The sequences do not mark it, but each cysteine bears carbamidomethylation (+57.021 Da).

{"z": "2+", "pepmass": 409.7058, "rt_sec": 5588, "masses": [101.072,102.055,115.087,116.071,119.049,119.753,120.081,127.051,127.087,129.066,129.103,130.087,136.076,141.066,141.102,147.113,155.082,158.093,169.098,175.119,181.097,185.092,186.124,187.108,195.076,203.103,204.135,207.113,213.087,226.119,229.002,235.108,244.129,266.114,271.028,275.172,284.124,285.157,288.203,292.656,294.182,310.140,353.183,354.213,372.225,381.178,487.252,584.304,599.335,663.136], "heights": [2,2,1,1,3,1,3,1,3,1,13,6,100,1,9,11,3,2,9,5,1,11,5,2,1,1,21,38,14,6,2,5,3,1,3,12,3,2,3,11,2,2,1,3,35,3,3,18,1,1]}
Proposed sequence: AYPDPAGK - 0.99
Modifications: none
Elemental formula: C37H55N9O12
Explained intensity: 88%
Bond coverage: 6 of 7
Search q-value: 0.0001
Source protein: Bm7438 (Bm7438, A0A0K0JSF1)
Neutral mass: 817.397 Da
Order not shown by the fragments: A1-Y2
Assigned peaks: 101.072 [int AG-CO]; 129.066 [int AG]; 129.103 [y1-H2O]; 130.087 [y1-NH3]; 136.076 [Imm-Y]; 141.102 [int PA-CO]; 147.113 [y1]; 169.098 [int PA]; 185.092 [int PD-CO]; 186.124 [y2-H2O]; 187.108 [y2-NH3]; 204.135 [y2]; 207.113 [a2]; 213.087 [int PD]; 226.119 [int PAG]; 235.108 [b2]; 244.129 [y5++]; 275.172 [y3]; 284.124 [int DPA]; 292.656 [y6++]; 310.140 [int PDP]; 354.213 [y4-H2O]; 372.225 [y4]; 381.178 [int PDPA]; 487.252 [y5]; 584.304 [y6]

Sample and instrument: The sample originates from Brugia malayi. Sample conditions: material: whole worms; time: adult male; treatment: PNGase F deglycosylation in 18O water; extract: total tryptic peptides (no enrichment). Digestion of the proteins employed trypsin. The instrument was Q Exactive.